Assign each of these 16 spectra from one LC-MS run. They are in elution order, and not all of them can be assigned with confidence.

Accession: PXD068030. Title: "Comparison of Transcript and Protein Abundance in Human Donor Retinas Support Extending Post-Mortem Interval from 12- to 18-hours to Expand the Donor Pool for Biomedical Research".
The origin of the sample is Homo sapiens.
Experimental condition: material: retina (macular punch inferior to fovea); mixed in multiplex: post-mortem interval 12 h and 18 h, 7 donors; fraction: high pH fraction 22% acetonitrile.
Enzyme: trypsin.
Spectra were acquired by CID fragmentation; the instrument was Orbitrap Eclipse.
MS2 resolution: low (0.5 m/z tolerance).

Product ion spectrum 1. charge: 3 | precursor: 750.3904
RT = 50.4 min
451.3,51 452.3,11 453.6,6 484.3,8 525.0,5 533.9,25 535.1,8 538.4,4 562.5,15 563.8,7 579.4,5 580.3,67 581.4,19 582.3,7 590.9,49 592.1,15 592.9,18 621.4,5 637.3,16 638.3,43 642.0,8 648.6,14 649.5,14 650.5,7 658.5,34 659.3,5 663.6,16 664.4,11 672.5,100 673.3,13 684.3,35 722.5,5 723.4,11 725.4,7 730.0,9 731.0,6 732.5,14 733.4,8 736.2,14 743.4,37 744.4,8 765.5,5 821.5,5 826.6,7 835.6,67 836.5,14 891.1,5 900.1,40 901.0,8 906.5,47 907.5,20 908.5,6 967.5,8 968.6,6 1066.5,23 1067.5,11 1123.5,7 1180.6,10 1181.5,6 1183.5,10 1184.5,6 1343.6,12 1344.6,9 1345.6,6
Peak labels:
451.3,y1 +K[+304.2071]
580.3,y2 +E
743.4,y3 +Y
906.5,y4 +Y
453.6,y4++
563.8,y6++ +GY
1183.5,y7 +G
642.0,y8++ +V
765.5,b4
967.5,b6 +SD
484.3,b6++
1066.5,b7 +V
533.9,b7++
1123.5,b8 +G
562.5,b8++
1180.6,b9 +G
590.9,b9++
1343.6,b10 +Y
672.5,b10++
835.6,b12++ +YY
900.1,b13++ +E
725.4,y3-H2O
663.6,b10-H2O++
891.1,b13-H2O++
452.3,y1 isotope
581.4,y2 isotope
744.4,y3 isotope
907.5,y4 isotope
968.6,b6 isotope
1067.5,b7 isotope
1181.5,b9 isotope
1184.5,y7 isotope
1344.6,b10 isotope
Rank 1: [+304.2071]-TTR[+0.9840]TSDVGGYYYEK[+304.2071] (90%)

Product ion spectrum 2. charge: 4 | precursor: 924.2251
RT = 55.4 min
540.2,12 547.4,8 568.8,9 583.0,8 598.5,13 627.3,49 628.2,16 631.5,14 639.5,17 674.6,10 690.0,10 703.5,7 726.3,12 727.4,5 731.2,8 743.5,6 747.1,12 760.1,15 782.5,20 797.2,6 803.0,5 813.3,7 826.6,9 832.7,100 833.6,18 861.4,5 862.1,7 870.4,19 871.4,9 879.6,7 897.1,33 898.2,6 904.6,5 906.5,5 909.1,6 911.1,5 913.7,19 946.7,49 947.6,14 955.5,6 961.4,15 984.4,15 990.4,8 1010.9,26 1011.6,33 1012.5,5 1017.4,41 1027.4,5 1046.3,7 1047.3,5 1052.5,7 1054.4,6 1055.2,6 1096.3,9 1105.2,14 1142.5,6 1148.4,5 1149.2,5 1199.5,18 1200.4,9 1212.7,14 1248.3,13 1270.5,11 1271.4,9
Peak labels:
540.2,y4
627.3,y5 +S
726.3,y6 +V
813.3,y7 +S
870.4,y8 +G
1027.4,y9 +R[+0.9840]
1142.5,y10 +D
1199.5,y11 +G
1270.5,y12 +A
743.5,y14++ +SQ
547.4,b5++
583.0,b6++ +A
639.5,b7++ +L
690.0,b8++ +T
747.1,b9++ +N
782.5,b10++ +A
897.1,b13++ +TGA
946.7,b14++ +V
1105.2,b17++ +EST
1212.7,b19++ +SQ
1248.3,b20++ +A
961.4,b24+++
990.4,b25+++ +S
1096.3,b17-H2O++
628.2,y5 isotope
727.4,y6 isotope
871.4,y8 isotope
1200.4,y11 isotope
1271.4,y12 isotope
Rank 1: [+304.2071]-K[+304.2071]AEGVALTNATGAVESTSQAGDR[+0.9840]GSVSSYDR (90%)

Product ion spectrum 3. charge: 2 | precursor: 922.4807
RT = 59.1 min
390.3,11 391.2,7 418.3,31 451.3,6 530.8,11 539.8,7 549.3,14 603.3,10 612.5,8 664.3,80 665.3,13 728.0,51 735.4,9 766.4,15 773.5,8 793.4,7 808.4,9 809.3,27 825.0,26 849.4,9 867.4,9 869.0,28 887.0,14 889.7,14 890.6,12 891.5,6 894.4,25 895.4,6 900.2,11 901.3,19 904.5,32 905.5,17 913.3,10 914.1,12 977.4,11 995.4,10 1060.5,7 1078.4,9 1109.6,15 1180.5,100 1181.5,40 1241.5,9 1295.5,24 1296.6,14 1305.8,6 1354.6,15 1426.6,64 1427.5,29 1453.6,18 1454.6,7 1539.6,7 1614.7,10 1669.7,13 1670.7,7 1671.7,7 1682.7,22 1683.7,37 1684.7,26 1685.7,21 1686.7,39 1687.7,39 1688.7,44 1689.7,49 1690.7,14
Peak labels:
603.3,y5
766.4,y6 +Y
867.4,y7 +T
995.4,y8 +Q
1109.6,y9 +N
1180.5,y10 +A
1295.5,y11 +D
1426.6,y12 +M
418.3,b1 +[+304.2071]-I
549.3,b2 +M
664.3,b3 +D
735.4,b4 +A
849.4,b5 +N
977.4,b6 +Q
1078.4,b7 +T
1241.5,b8 +Y
1354.6,b9 +L
1453.6,b10 +V
1669.7,b12 +SE
1060.5,b7-H2O
390.3,a1
913.3,precursor-H2O++
665.3,b3 isotope
1181.5,y10 isotope
1296.6,y11 isotope
1427.5,y12 isotope
1454.6,b10 isotope
1670.7,b12 isotope
Rank 1: [+304.2071]-IMDANQTYLVSER (99%)

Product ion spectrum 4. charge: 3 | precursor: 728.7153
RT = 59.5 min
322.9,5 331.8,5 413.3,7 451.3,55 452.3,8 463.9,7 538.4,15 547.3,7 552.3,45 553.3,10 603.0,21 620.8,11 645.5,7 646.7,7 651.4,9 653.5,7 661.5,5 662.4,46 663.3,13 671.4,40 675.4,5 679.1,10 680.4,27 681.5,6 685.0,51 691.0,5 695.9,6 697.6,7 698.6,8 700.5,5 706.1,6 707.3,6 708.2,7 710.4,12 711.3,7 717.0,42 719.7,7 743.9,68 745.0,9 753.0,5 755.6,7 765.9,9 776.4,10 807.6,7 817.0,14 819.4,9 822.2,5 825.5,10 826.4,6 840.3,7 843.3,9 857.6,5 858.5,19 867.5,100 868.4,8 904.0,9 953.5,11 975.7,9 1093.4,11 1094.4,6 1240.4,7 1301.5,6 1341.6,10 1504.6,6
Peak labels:
451.3,y1 +K[+304.2071]
552.3,y2 +T
680.4,y3 +Q
843.3,y4 +Y
661.5,y8++
819.4,y11++ +DIS
776.4,b4
1093.4,b7 +STE
547.3,b7++
1240.4,b8 +F
620.8,b8++
1341.6,b9 +T
671.4,b9++
1504.6,b10 +Y
817.0,b11++ +Q
867.5,b12++ +T
825.5,y4-H2O
695.9,y9-H2O++
538.4,b7-H2O++
743.9,b10-H2O++
858.5,b12-H2O++
662.4,b9-H2O++ or y3-H2O
452.3,y1 isotope
553.3,y2 isotope
681.5,y3 isotope
1094.4,b7 isotope
Rank 1: [+304.2071]-QN[+0.9840]DISTEFTYQTK[+304.2071] (75%); [+304.2071]-Q[+0.9840]NDISTEFTYQTK[+304.2071] (20%)

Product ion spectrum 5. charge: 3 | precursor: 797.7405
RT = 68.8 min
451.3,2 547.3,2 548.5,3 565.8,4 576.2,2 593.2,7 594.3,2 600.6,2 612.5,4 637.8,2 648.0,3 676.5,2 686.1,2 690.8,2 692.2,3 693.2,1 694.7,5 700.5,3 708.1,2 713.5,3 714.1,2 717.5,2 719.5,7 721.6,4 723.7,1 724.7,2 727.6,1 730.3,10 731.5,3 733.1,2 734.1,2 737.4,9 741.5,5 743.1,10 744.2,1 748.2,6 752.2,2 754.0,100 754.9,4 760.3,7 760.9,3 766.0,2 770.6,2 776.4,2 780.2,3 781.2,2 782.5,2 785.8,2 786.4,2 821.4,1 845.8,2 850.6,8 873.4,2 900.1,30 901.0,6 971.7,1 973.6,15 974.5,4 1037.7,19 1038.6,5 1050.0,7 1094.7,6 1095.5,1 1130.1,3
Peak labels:
593.2,y5
692.2,y6 +V
721.6,b7++
850.6,b9++ +EE
900.1,b10++ +V
973.6,b11++ +F
1037.7,b12++ +Q
1094.7,b13++ +N
1130.1,b14++ +A
594.3,y5 isotope
693.2,y6 isotope
Rank 1: [+304.2071]-DK[+304.2071]NEQAFEEVFQNAN (99%)

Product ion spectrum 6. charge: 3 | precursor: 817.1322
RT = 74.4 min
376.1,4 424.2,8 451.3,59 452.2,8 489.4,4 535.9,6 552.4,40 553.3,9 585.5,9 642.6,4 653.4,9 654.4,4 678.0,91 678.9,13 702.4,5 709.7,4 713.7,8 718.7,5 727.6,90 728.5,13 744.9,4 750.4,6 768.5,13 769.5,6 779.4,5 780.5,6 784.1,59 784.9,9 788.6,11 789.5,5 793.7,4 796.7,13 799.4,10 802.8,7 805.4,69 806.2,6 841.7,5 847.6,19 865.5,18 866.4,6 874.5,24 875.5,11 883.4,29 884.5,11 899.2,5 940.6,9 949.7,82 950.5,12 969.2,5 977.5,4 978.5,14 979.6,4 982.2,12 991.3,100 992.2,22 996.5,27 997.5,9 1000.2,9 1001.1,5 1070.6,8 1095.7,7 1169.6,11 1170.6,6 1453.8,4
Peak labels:
451.3,y1 +K[+304.2071]
552.4,y2 +T
653.4,y3 +T
768.5,y4 +D
883.4,y5 +D
996.5,y6 +I
1095.7,y7 +V
788.6,y12++
376.1,b1 +[+304.2071]-A
489.4,b2 +L
874.5,b5 +QEQ
1070.6,b7 +PV
1169.6,b8 +V
585.5,b8++
678.0,b10++ +NA
1453.8,b11 +V
727.6,b11++
784.1,b12++ +I
841.7,b13++ +D
899.2,b14++ +D
949.7,b15++ +T
1000.2,b16++ +T
750.4,y4-H2O
865.5,y5-H2O
978.5,y6-H2O
779.4,y12-H2O++
940.6,b15-H2O++
991.3,b16-H2O++
452.2,y1 isotope
553.3,y2 isotope
654.4,y3 isotope
769.5,y4 isotope
875.5,b5 isotope
884.5,y5 isotope
979.6,y6-H2O isotope
997.5,y6 isotope
1170.6,b8 isotope
Rank 1: [+304.2071]-ALQEQPVVNAVIDDTTK[+304.2071] (99%)

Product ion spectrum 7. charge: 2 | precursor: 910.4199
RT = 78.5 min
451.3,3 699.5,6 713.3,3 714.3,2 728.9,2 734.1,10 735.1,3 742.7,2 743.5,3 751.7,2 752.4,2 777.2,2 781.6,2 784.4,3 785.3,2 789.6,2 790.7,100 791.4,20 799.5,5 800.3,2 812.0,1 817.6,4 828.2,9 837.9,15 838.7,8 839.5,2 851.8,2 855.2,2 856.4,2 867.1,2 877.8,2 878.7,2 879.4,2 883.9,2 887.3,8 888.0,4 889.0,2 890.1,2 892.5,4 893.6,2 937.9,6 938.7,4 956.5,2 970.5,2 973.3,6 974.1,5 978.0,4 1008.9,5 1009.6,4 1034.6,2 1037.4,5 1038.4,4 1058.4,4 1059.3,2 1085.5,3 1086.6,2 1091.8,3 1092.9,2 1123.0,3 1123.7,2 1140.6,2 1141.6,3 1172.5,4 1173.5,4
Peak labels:
970.5,b5
1085.5,b6 +D
1172.5,b7 +S
1086.6,b6 isotope
Rank 1: [+304.2071]-C[+57.0215]NPYMDSPQSIGF (65%); other (35%)

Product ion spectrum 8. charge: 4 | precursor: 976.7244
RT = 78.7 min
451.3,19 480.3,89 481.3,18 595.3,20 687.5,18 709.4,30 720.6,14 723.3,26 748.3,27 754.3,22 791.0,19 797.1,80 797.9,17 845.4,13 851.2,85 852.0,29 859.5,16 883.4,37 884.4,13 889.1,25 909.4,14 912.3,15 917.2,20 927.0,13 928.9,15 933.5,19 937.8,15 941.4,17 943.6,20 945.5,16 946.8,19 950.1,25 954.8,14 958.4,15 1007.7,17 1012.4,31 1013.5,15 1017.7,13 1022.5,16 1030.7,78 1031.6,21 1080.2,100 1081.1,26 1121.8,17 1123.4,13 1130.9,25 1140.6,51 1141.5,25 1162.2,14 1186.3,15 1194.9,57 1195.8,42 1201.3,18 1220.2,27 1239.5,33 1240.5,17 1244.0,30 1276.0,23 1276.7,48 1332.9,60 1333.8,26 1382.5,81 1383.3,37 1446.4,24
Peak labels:
480.3,y4
595.3,y5 +D
723.3,y7 +GA
883.4,y8 +C[+57.0215]
1012.4,y9 +E
1239.5,y11 +VQ
1162.2,y31+++
859.5,b6
1022.5,b7 +Y
909.4,b14++
1030.7,b16++ +LE
1080.2,b17++ +V
1130.9,b18++ +T
1194.9,b19++ +Q
1276.0,b20++ +Y
1332.9,b21++ +L
1382.5,b22++ +V
1446.4,b23++ +Q
1220.2,b30+++
1244.0,b31+++ +A
1121.8,b18-H2O++
1140.6,y10 or y20++
481.3,y4 isotope
884.4,y8 isotope
1013.5,y9 isotope
1240.5,y11 isotope
Rank 1: [+304.2071]-N[+0.9840]GATPLYLAC[+57.0215]QEGHLEVTQYLVQEC[+57.0215]GADPHAR isolated at M+1 (90%)

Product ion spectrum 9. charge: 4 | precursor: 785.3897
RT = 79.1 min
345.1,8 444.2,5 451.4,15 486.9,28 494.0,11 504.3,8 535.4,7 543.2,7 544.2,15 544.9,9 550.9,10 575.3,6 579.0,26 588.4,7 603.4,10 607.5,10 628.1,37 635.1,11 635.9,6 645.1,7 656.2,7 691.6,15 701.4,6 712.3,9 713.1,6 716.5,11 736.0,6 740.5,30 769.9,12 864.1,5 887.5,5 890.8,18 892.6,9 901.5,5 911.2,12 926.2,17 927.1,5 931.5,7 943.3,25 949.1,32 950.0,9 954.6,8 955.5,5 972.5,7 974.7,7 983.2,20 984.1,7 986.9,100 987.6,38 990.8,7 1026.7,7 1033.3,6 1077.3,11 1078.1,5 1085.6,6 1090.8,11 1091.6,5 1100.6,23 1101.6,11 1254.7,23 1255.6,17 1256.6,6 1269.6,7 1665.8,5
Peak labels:
926.2,y15++
954.6,y16++ +G
983.2,y17++ +G
1026.7,y18++ +S
1077.3,y19++ +T
588.4,b3 +[+304.2071]-ALV
701.4,b4 +I
887.5,b6 +GE
986.9,b7 +V
494.0,b7++
740.5,y6 or b5-H2O
Rank 1: [+304.2071]-ALVIGEVTSGGC[+57.0215]QPPQTYHVDDTNLY (90%)

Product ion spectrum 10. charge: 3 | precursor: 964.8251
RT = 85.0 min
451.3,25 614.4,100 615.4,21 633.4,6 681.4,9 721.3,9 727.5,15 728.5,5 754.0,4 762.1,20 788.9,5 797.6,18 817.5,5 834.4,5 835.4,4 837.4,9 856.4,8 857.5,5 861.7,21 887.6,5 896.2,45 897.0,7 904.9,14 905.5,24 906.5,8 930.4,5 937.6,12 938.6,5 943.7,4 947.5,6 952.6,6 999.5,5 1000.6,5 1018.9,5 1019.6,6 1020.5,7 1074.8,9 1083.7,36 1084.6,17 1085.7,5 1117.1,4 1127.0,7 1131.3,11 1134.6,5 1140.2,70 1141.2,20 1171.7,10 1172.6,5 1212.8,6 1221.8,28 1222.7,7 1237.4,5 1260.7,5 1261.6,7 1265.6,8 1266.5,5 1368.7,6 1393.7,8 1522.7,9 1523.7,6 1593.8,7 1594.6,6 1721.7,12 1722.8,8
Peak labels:
451.3,y1 +K[+304.2071]
614.4,y2 +Y
727.5,y3 +I
856.4,y4 +E
1171.7,y7 +SID
937.6,y13++
721.3,b3 +[+304.2071]-TWE
834.4,b4 +L
905.5,b5 +A
1019.6,b6 +N
1134.6,b7 +N[+0.9840]
1265.6,b8 +M
1393.7,b9 +Q
1522.7,b10 +E
762.1,b10++
1593.8,b11 +A
797.6,b11++
1721.7,b12 +Q
861.7,b12++
904.9,b13++ +S
1083.7,b16++ +IDE
1140.2,b17++ +I
1221.8,b18++ +Y
887.6,b5-H2O
896.2,b13-H2O++
952.6,b14-H2O++
1074.8,b16-H2O++
1131.3,b17-H2O++
615.4,y2 isotope
728.5,y3 isotope
857.5,y4 isotope
906.5,b5 isotope
1172.6,y7 isotope
1266.5,b8 isotope
1523.7,b10 isotope
1594.6,b11 isotope
1722.8,b12 isotope
Rank 1: [+304.2071]-TWELANN[+0.9840]MQEAQSIDEIYK[+304.2071] (55%); [+304.2071]-TWELAN[+0.9840]NMQEAQSIDEIYK[+304.2071] (40%)

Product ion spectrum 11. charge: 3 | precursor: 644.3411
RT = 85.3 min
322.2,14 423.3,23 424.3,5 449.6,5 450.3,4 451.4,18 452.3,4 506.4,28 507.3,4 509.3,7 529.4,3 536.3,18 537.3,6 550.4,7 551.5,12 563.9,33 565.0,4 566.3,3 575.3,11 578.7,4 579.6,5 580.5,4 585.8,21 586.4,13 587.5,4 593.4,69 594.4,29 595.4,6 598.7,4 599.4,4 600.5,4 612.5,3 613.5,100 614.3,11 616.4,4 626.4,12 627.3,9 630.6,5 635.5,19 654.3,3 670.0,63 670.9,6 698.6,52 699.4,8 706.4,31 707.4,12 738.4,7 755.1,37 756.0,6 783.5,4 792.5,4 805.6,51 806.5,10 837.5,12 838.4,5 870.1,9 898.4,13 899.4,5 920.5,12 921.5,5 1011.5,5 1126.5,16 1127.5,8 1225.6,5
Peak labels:
322.2,y2 +FR
423.3,y3 +T
536.3,y4 +L
593.4,y5 +G
706.4,y6 +I
920.5,y8 +DV
654.3,b3 +[+304.2071]-YGQ[+0.9840]
783.5,b4 +E
898.4,b5 +D
1011.5,b6 +I
506.4,b6++
1126.5,b7 +D
563.9,b7++
1225.6,b8 +V
613.5,b8++
670.0,b9++ +I
698.6,b10++ +G
755.1,b11++ +L
870.1,b13-H2O++
626.4,a3
575.3,y5-H2O or y10++
805.6,b12++ or y7
424.3,y3 isotope
537.3,y4 isotope
594.4,y5 isotope
707.4,y6 isotope
899.4,b5 isotope
921.5,y8 isotope
1127.5,b7 isotope
Rank 1: [+304.2071]-YGQ[+0.9840]EDIDVIGLTFR (95%)

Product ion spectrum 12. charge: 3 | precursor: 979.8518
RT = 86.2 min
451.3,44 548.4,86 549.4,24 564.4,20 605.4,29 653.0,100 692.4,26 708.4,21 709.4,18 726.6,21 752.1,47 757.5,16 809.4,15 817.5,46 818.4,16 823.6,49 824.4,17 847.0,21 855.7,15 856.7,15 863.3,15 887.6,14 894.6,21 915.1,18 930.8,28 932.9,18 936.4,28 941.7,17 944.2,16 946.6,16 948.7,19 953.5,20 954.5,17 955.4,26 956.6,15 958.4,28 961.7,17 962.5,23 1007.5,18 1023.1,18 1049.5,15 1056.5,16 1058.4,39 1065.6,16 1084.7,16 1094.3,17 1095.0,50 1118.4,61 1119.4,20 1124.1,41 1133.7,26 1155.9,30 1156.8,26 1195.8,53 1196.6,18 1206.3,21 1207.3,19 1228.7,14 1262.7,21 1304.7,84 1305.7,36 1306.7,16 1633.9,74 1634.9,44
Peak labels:
451.3,y1 +K[+304.2071]
548.4,y2 +P
708.4,y3 +C[+57.0215]
823.6,y4 +D
894.6,y5 +A
1007.5,y6 +L
948.7,b6
1058.4,b17++
1195.8,b19++ +DC[+57.0215]
752.1,b11-H2O++
653.0,y9++ or b9++
817.5,y12++ or b12++
1304.7,y9 or b9
1633.9,y12 or b12
549.4,y2 isotope
824.4,y4 isotope
Rank 1: [+304.2071]-TLDLSNN[+0.9840]QLSEIPAELADC[+57.0215]PK[+304.2071] (50%); [+304.2071]-TLDLSN[+0.9840]NQLSEIPAELADC[+57.0215]PK[+304.2071] (25%); [+304.2071]-TLDLSNNQ[+0.9840]LSEIPAELADC[+57.0215]PK[+304.2071] (10%); other (15%)

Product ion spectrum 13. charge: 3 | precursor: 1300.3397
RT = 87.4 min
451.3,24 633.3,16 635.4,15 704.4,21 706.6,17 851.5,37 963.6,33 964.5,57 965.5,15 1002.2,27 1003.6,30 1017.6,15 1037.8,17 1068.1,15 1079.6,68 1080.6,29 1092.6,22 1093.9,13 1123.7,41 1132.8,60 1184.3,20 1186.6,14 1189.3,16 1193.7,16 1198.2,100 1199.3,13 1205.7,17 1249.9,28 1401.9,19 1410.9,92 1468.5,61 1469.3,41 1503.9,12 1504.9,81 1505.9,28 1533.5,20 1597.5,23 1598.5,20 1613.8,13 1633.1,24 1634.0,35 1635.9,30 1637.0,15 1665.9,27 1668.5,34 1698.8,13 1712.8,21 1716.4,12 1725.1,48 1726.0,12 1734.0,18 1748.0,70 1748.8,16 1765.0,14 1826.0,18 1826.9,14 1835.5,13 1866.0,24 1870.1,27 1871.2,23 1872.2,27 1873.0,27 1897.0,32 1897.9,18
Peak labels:
451.3,y1 +K[+304.2071]
635.4,y3 +AI
706.6,y4 +A
963.6,y7 +GAE
1092.6,y8 +E
1205.7,y9 +L
1504.9,y12 +PTT
1635.9,y13 +M
1765.0,y14 +E
1866.0,y15 +T
1002.2,y16++ +H
1037.8,y17++ +A
1410.9,y23++
1634.0,y27++
1698.8,y28++ +E
1734.0,y29++ +A
633.3,b3 +[+304.2071]-QAE
704.4,b4 +A
851.5,b5 +F
964.5,b6 +L
1079.6,b7 +N[+0.9840]
1193.7,b8 +N
1613.8,b11 +QEY
1712.8,b12 +V
1826.0,b13 +L
1897.0,b14 +A
1017.6,b15++ +H
1068.1,b16++ +T
1198.2,b18++ +EM
1597.5,b26++
1633.1,b27++ +A
1668.5,b28++ +A
1725.1,b29++ +I
1401.9,y23-H2O++
1123.7,b17-H2O++
1132.8,b17++ or y28+++
1468.5,y24++ or b23++
965.5,b6 isotope
1080.6,b7 isotope
1505.9,y12 isotope
1637.0,y13 isotope
1826.9,b13 isotope
1897.9,b14 isotope
Rank 1: [+304.2071]-QAEAFLN[+0.9840]NQEYVLAHTEMPTTLEGAEAAIK[+304.2071] (85%); [+304.2071]-QAEAFLNN[+0.9840]QEYVLAHTEMPTTLEGAEAAIK[+304.2071] (10%)

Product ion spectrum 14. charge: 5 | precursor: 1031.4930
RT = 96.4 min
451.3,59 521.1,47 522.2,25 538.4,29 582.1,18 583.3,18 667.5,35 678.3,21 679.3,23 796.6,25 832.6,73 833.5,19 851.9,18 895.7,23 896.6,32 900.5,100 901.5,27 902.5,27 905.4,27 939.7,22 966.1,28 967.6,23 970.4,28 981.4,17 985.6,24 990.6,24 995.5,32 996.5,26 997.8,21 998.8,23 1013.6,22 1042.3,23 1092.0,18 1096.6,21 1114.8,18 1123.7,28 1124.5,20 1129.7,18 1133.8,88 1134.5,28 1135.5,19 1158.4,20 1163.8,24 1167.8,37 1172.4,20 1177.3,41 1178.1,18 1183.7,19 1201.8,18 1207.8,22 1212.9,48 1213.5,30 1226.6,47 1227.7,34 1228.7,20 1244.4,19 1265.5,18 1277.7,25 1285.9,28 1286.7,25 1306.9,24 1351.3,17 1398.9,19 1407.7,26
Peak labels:
451.3,y1 +K[+304.2071]
538.4,y2 +S
667.5,y3 +E
796.6,y4 +E
970.4,y6 +SS
832.6,y12++
1133.8,y17++
1177.3,y18++ +S
900.5,b5
1096.6,b7 +PV
1183.7,b8 +S
901.5,b5 isotope
Rank 1: [+304.2071]-FSM[+15.9949]DVPVSDLAENDEIYDPQITSPYENVPSQSFFSSEESK[+304.2071] isolated at M+1 (85%); other (15%)

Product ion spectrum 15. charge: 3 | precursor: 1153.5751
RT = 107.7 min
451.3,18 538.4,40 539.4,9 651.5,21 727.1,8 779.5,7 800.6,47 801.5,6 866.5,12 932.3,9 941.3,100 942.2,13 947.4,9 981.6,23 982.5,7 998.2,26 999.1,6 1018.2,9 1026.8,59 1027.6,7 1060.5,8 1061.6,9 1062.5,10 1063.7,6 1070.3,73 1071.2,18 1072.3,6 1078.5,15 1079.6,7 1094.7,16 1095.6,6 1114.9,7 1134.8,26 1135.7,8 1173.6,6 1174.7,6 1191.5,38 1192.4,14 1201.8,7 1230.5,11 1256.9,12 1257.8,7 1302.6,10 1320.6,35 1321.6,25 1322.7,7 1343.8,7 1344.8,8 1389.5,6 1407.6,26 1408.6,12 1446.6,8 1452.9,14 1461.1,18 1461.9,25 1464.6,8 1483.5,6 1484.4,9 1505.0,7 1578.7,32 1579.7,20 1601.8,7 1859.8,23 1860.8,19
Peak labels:
451.3,y1 +K[+304.2071]
538.4,y2 +S
651.5,y3 +I
779.5,y4 +Q
866.5,y5 +S
981.6,y6 +D
1094.7,y7 +I
1452.9,y11
727.1,y11++
800.6,y12++ +F
941.3,y15++ +PAI
998.2,y16++ +N
1026.8,y17++ +G
1070.3,y18++ +S
1134.8,y19++ +E
1256.9,y21++ +ML
947.4,b8
1078.5,b9 +M
1320.6,b11 +LE
1407.6,b12 +S
1464.6,b13 +G
1578.7,b14 +N
1859.8,b17 +PAI
1461.1,b27++
1505.0,b28++ +S
932.3,y15-H2O++
1060.5,b9-H2O
1173.6,b10-H2O
1302.6,b11-H2O
1389.5,b12-H2O
1446.6,b13-H2O
1191.5,b10 or y20++
539.4,y2 isotope
982.5,y6 isotope
1079.6,b9 isotope
1095.6,y7 isotope
1321.6,b11 isotope
1408.6,b12 isotope
1579.7,b14 isotope
1860.8,b17 isotope
Rank 1: TTDEELEEMLESGNPAIFTSGIIDSQISK[+304.2071] (99%)

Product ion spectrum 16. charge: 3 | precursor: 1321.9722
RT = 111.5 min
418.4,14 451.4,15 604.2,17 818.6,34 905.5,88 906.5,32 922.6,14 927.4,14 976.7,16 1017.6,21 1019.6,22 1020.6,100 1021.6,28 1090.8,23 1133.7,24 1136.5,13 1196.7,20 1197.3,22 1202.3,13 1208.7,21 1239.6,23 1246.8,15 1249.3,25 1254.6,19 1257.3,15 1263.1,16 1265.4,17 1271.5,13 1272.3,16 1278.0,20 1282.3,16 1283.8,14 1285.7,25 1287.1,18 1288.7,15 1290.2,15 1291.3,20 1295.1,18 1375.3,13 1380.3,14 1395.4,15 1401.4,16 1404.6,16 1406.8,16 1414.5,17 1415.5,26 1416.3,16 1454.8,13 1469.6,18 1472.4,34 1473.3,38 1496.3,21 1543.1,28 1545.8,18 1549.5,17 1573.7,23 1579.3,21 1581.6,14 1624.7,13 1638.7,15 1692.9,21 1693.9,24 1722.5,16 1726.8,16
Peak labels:
451.4,y1 +K[+304.2071]
1020.6,y6
1133.7,y7 +L
1246.8,y8 +L
1692.9,y12
1017.6,y15++ +DLI
418.4,b1 +[+304.2071]-L
818.6,b4 +WTL
976.7,b6 +SA
1472.4,b23++
1285.7,b20-H2O++
1406.8,b22-H2O++
905.5,y5 or b5
1021.6,y6 isotope
Rank 1: [+304.2071]-LWTLSANDM[+15.9949]EDDSMDLIDSDELLDPEDLK[+304.2071] isolated at M+1 (45%); [+304.2071]-LWTLSANDMEDDSM[+15.9949]DLIDSDELLDPEDLK[+304.2071] isolated at M+1 (40%)